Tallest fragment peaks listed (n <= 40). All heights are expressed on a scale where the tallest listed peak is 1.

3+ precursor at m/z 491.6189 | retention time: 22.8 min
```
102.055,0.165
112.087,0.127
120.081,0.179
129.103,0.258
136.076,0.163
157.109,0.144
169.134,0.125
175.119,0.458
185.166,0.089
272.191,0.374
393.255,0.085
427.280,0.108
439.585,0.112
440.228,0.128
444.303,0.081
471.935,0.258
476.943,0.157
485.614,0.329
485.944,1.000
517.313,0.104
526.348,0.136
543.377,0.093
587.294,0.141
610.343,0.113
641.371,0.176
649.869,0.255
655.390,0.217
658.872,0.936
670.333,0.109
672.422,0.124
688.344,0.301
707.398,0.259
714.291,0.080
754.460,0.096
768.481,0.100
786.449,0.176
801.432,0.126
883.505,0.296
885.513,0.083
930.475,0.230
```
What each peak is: 175.12 [y1], 444.30 [y3], 543.38 [y4], 272.19 [y4(2+)], 672.42 [y5], 393.26 [y6(2+)], 517.31 [y8(2+)], 610.34 [y10(2+)], 658.87 [y11(2+)], 439.59 [y11(3+)], 440.23 [b4], 587.29 [b5], 688.34 [b6], 801.43 [b7], 930.48 [b8], 649.87 [b11(2+)], 157.11 [y1-H2O], 427.28 [y3-NH3], 526.35 [y4-NH3], 655.39 [y5-NH3], 768.48 [y6-NH3], 670.33 [b6-H2O], 485.61 [precursor-H2O(3+)], 485.94 [precursor-NH3(3+)], 102.06 [immonium E], 112.09 [immonium R-NH3], 120.08 [immonium F]
Likeliest peptide: RPGEFTLEVIRR
Certainty: 0.99
Precursor mass error: +6.1 ppm
Intensity explained: 74%
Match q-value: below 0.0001
From protein: L-threonine dehydratase catabolic TdcB (SAMN02745219_00760, A0A1M6CUN2)
Position in protein: 238-249
Measured neutral mass: 1471.835 Da
Order not fixed by the main ion series: G3-E4, I10-R11

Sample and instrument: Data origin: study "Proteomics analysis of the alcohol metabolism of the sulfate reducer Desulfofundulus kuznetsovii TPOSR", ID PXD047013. Taxonomy: Desulfofundulus sp. TPOSR. Sample details: strain: TPOSR (DSM 110707); genome: GCF_011393055.1; material: cells; treatment: lactate (20 mM) as electron donor; time: mid-exponential phase. Peptides were produced with trypsin as the protease. The mass spectrometer used was Orbitrap Exploris 480, with HCD as the fragmentation method.